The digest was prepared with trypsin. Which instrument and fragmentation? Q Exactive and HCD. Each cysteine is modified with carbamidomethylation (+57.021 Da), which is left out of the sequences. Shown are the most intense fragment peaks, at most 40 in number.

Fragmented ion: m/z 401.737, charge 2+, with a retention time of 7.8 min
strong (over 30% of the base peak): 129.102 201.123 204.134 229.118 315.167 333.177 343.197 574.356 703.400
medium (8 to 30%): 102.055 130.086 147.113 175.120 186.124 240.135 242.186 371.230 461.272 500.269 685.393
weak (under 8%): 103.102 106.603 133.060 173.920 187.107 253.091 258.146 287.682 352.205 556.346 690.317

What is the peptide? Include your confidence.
{"VEIKEGK": "confident"}

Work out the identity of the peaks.
| m/z | ion |
|---|---|
| 102.055 | immonium E |
| 129.102 | y1-H2O |
| 130.086 | y1-NH3 |
| 147.113 | y1 |
| 186.124 | y2-H2O |
| 187.107 | y2-NH3 |
| 201.123 | a2 |
| 204.134 | y2 |
| 229.118 | b2 |
| 240.135 | int(KE-H2O) |
| 242.186 | int(IK) |
| 258.146 | int(KE) |
| 287.682 | y5++ |
| 315.167 | y3-H2O |
| 333.177 | y3 |
| 343.197 | y6-H2O++ |
| 352.205 | y6++ |
| 371.230 | int(EIK) |
| 461.272 | y4 |
| 500.269 | int(EIKE) |
| 556.346 | y5-H2O |
| 574.356 | y5 |
| 685.393 | y6-H2O |
| 703.400 | y6 |

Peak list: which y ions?
y1, y2, y3, y4, y5 and y6.

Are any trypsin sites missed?
The count is 1, after K4.

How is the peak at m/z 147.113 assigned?
The peak at m/z 147.113 belongs to y1, i.e. the last residue (K), charge 1+.

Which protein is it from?
Complement C3 (LOC106595495, A0A1S3QRL5), residues 306 to 312 (not unique: other genes encoding it, 4).